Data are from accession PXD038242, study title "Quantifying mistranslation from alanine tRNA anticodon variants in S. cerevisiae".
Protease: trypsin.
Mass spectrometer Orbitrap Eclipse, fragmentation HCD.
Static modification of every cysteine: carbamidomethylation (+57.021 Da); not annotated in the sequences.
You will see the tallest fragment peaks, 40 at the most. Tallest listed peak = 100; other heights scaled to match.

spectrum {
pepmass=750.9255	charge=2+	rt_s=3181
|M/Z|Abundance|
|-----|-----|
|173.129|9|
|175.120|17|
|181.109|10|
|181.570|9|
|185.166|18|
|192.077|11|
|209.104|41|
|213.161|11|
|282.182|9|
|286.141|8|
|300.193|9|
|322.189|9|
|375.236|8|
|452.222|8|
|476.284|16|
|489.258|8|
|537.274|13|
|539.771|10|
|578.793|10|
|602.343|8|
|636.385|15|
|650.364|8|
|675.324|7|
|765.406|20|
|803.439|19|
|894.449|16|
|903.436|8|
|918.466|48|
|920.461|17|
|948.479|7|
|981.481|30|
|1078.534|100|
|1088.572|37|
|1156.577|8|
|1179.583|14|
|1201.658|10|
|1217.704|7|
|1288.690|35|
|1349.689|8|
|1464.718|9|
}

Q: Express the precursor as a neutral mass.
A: With 1.00728 as the proton mass, (m/z − 1.00728) × 2 = 1499.836 Da.

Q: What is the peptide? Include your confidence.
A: VLSLK[Acetyl]DNNVTSIR (99%)

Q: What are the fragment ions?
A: 175.12 (y1) | 185.17 (a2) | 213.16 (b2) | 282.18 (b3-H2O) | 300.19 (b3) | 375.24 (y3) | 476.28 (y4) | 803.44 (y7) | 918.47 (y8) | 1088.57 (y9) | 1201.66 (y10) | 1288.69 (y11)